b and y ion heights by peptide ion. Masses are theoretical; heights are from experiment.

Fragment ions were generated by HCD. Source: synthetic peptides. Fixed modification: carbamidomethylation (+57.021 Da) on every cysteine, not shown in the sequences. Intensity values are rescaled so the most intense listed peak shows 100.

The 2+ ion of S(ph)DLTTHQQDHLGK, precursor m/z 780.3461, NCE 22
204.134=20 (y2)
317.218=17 (y3)
396.117=7 (b3)
454.277=38 (y4)
497.164=9 (b4)
569.304=5 (y5)
582.791=42 (y10(2+))
639.333=100 (y11(2+))
678.783=26 (b11(2+))
696.847=41 (y12(2+))
697.363=31 (y6)
707.293=18 (b12(2+))
735.271=10 (b6)
825.421=20 (y7)
863.329=7 (b7)
962.480=16 (y8)
1063.528=20 (y9)
1106.415=28 (b9)
1164.576=7 (y10)
1243.474=7 (b10)
1356.558=10 (b11)

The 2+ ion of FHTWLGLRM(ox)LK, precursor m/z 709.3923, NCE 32
147.113=5 (y1)
260.197=1 (y2)
285.135=100 (b2)
386.182=22 (b3)
563.333=3 (y4)
567.329=6 (y9(2+))
572.262=3 (b4)
579.797=3 (b9(2+))
635.858=12 (y10(2+))
676.417=2 (y5)
685.346=4 (b5)
733.439=15 (y6)
846.523=9 (y7)
1011.552=1 (b8)
1032.602=17 (y8)
1133.650=31 (y9)

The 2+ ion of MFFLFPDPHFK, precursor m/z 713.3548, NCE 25
147.113=8 (y1)
279.116=51 (b2)
294.181=9 (y2)
426.185=66 (b3)
444.224=7 (y7(2+))
528.293=52 (y4)
539.269=30 (b4)
574.300=14 (y9(2+))
647.835=4 (y10(2+))
686.337=14 (b5)
740.373=100 (y6)
887.441=69 (y7)
1000.525=35 (y8)
1132.528=4 (b9)
1147.594=33 (y9)
1294.662=4 (y10)

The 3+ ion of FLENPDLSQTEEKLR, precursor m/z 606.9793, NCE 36
175.119=26 (y1)
261.160=54 (b2)
288.203=16 (y2)
388.219=3 (y6(2+))
390.202=8 (b3)
416.298=21 (y3)
452.248=4 (y7(2+))
495.764=18 (y8(2+))
504.245=5 (b4)
545.341=26 (y4)
552.306=25 (y9(2+))
609.820=16 (y10(2+))
658.346=100 (y11(2+))
674.383=27 (y5)
715.368=10 (y12(2+))
716.325=3 (b6)
775.431=60 (y6)
779.889=3 (y13(2+))
903.489=34 (y7)
990.521=96 (y8)
1103.605=36 (y9)
1218.632=25 (y10)
1315.685=22 (y11)
1429.728=1 (y12)

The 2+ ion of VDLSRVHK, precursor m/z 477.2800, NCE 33
147.113=34 (y1)
215.103=32 (b2)
284.172=14 (y2)
313.690=2 (y5(2+))
328.187=2 (b3)
370.232=37 (y6(2+))
383.240=4 (y3)
404.227=6 (b7(2+))
415.219=1 (b4)
539.341=7 (y4)
571.320=31 (b5)
626.373=45 (y5)
670.388=23 (b6)
739.457=63 (y6)
807.447=41 (b7)
854.484=100 (y7)

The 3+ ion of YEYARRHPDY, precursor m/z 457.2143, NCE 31
182.081=6 (y1)
293.113=6 (b2)
297.108=1 (y2)
394.161=8 (y3)
420.212=3 (b6(2+))
457.733=21 (y7(2+))
488.741=4 (b7(2+))
539.265=73 (y8(2+))
594.781=25 (b9(2+))
603.786=100 (y9(2+))
839.416=1 (b6)

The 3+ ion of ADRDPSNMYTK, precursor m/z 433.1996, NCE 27
147.113=33 (y1)
187.071=7 (b2)
229.603=40 (b4(2+))
248.160=55 (y2)
271.636=5 (y4(2+))
278.130=17 (b5(2+))
321.646=25 (b6(2+))
343.172=6 (b3)
378.667=7 (b7(2+))
411.224=77 (y3)
420.700=6 (y7(2+))
444.187=3 (b8(2+))
458.199=100 (b4)
542.264=58 (y4)
555.252=19 (b5)
556.264=11 (y9(2+))
613.777=27 (y10(2+))
642.284=29 (b6)
656.307=69 (y5)
743.339=19 (y6)
756.327=39 (b7)
840.392=4 (y7)
887.368=6 (b8)

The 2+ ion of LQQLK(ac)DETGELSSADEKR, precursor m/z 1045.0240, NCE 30
175.119=37 (y1)
242.150=78 (b2)
303.214=26 (y2)
370.208=100 (b3)
432.257=34 (y3)
483.293=30 (b4)
547.283=7 (y4)
618.321=6 (y5)
653.398=10 (b5)
705.353=19 (y6)
768.425=7 (b6)
792.385=50 (y7)
803.881=7 (y14(2+))
905.469=35 (y8)
924.453=19 (y16(2+))
1091.533=55 (y10)
1192.580=51 (y11)
1321.623=42 (y12)
1436.650=60 (y13)
1606.755=48 (y14)
1719.840=9 (y15)

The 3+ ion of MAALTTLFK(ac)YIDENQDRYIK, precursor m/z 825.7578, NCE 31
147.113=9 (y1)
203.085=73 (b2)
260.197=4 (y2)
274.122=100 (b3)
387.206=6 (b4)
423.260=4 (y3)
488.254=3 (b5)
533.270=2 (y8(2+))
579.361=19 (y4)
590.783=2 (y9(2+))
647.325=2 (y10(2+))
694.388=5 (y5)
728.857=8 (y11(2+))
813.910=15 (y12(2+))
822.447=5 (y6)
887.444=33 (y13(2+))
936.490=11 (y7)
943.986=18 (y14(2+))
994.510=28 (y15(2+))
1027.007=3 (b17(2+))
1045.034=44 (y16(2+))
1065.532=22 (y8)
1101.576=13 (y17(2+))
1137.094=17 (y18(2+))
1172.613=8 (y19(2+))
1180.559=26 (y9)
1293.643=19 (y10)
1456.707=28 (y11)
1626.812=11 (y12)
1773.881=5 (y13)